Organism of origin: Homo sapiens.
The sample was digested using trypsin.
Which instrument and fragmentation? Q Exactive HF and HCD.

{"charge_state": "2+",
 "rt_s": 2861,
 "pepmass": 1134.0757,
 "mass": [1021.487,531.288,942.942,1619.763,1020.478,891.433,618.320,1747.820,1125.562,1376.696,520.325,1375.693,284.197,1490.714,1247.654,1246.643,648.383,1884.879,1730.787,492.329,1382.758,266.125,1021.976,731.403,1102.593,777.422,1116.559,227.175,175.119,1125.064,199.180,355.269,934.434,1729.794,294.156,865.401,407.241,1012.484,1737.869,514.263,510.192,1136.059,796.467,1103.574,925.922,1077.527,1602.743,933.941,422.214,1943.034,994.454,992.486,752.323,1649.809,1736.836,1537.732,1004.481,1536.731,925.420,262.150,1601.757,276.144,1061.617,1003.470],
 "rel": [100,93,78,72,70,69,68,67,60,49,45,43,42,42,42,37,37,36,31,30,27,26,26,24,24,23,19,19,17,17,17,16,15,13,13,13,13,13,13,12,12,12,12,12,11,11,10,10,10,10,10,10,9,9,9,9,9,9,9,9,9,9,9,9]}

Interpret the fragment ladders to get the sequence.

Precursor (2+) at m/z 1134.0757: neutral mass 2266.137 Da.

The y series is read from the C-terminus and starts from water plus a proton (19.018):
y1 175.119: +156.101 = R
y2 262.150: +87.031 = S
y 531.288: +269.138 = a gap, left open
y 618.320: +87.032 = S
y 731.403: +113.083 = L/I
y 891.433: +160.030 = C(+57.02)
y 1020.478: +129.045 = E
y 1246.643: +226.165 = a gap consistent with L/I + L/I
y 1375.693: +129.050 = E
y 1490.714: +115.021 = D
y 1619.763: +129.049 = E
y 1747.820: +128.057 = Q
y 1884.879: +137.059 = H
From the final y ion to the full peptide (MH+): 382.27 = a gap, left open

Series: b; read from: N-terminus; start: a proton (1.007):
b2 227.175: +226.168 = a gap consistent with L/I + L/I
b3 284.197: +57.022 = G
b5 520.325: +236.128 = a gap (could be H + V, in either order)
b6 648.383: +128.058 = Q
b7 777.422: +129.039 = E
b9 1021.487: +244.065 = a gap (could be D + E, in either order)
b11 1247.654: +226.167 = a gap consistent with L/I + L/I
b12 1376.696: +129.042 = E
b13 1536.731: +160.035 = C(+57.02)
b14 1649.809: +113.078 = L/I
b15 1736.836: +87.027 = S

Between the cleavages of b 284.197 and y 1884.879, by the precursor mass: 99.08 = V

These singly charged ions give only part of the sequence: <gap 226.168>GVHQEDE<gap 226.167>EC[+57.0215]LS<gap 269.138>SR. L = Leu or Ile.

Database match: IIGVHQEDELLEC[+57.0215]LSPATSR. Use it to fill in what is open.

226.168 = II (calculated 226.168)
226.167 = LL (calculated 226.168)
269.138 = PAT (calculated 269.138)
The peptide's calculated mass is 2266.126 Da.

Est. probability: 0.99
Labelled peaks: 1021.487 (b9), 531.288 (y5), 942.942 (y16++), 1619.763 (y14), 1020.478 (y9), 891.433 (y8), 618.320 (y6), 1747.820 (y15), 1125.562 (parent-NH3++), 1376.696 (b12), 520.325 (b5), 1375.693 (y12), 284.197 (b3), 1490.714 (y13), 1247.654 (b11), 1246.643 (y11), 648.383 (b6), 1884.879 (y16), 1730.787 (y15-NH3), 492.329 (a5), 266.125 (int HQ), 731.403 (y7), 777.422 (b7), 1116.559 (b10-H2O), 227.175 (b2), 175.119 (y1), 1125.064 (parent-H2O++), 199.180 (a2), 934.434 (y16-NH3++), 1729.794 (y15-H2O), 294.156 (int GVH), 865.401 (y15-H2O++), 407.241 (int IGVH), 514.263 (y5-NH3), 510.192 (int HQED), 1077.527 (y19++), 1602.743 (y14-NH3), 933.941 (y16-H2O++), 422.214 (int GVHQ), 1649.809 (b14), 1736.836 (b15), 1537.732 (b13 iso1), 1536.731 (b13), 262.150 (y2), 1601.757 (y14-H2O)